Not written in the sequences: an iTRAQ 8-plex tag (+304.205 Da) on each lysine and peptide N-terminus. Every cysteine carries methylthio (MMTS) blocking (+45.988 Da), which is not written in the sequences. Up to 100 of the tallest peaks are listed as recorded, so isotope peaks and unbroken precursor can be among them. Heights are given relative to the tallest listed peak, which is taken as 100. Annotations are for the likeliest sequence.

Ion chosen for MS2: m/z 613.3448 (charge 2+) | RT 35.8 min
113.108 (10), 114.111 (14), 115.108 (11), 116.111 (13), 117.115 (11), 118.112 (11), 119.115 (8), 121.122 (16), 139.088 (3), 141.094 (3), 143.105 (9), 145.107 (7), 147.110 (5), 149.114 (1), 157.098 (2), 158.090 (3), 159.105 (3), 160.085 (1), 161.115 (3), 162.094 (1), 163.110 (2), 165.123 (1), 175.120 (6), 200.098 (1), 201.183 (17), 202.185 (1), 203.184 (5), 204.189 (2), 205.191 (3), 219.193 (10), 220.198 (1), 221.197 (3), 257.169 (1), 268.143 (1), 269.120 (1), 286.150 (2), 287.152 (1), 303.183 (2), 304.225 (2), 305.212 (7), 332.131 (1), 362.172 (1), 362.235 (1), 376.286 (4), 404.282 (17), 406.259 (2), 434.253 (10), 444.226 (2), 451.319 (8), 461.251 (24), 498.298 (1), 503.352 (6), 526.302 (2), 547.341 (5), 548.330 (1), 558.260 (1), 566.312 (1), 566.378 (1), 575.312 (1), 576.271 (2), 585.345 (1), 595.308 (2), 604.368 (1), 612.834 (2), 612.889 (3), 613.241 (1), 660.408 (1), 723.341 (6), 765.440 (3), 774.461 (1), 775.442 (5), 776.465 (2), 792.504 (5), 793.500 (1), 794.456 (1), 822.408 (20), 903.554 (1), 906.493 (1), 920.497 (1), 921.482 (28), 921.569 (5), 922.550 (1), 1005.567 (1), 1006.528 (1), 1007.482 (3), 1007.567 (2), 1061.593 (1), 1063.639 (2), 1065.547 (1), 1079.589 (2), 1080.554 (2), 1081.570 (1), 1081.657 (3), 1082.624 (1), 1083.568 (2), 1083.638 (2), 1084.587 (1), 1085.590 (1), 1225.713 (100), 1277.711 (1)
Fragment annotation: y1 = 175.120, y2 = 303.183, y4 = 461.251, y5 = 576.271, y6 = 723.341, y6++ = 362.172, y7 = 822.408, b1 = 404.282, b2 = 503.352, b4 = 765.440, y1-NH3 = 158.090, y2-NH3 = 286.150, y4-NH3 = 444.226, y5-H2O = 558.260, a1 = 376.286, tag ion = 305.212, reporter ion = 113.108, reporter ion = 114.111, reporter ion = 115.108, reporter ion = 116.111, reporter ion = 117.115, reporter ion = 118.112, reporter ion = 119.115, reporter ion = 121.122
Candidate peptides:
#1 VVFDSAQR (confidence 0.99)
Mods: only the fixed ones
Calculated monoisotopic mass: 1224.6769 Da
Mass error: -1.5 ppm
Share of listed intensity explained: 39%
Cleavages seen: 6 of 7
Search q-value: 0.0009
Protein match: Acylamino-acid-releasing enzyme (APEH, P13798)
Position in protein: 376-383
Residues whose order the peaks leave open: S5-A6

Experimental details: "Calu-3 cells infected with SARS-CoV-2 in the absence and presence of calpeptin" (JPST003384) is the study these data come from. Material from Homo sapiens was analysed. The sample: strain: Calu-3; material: cells. Protease used: trypsin. Instrument: TripleTOF 5600.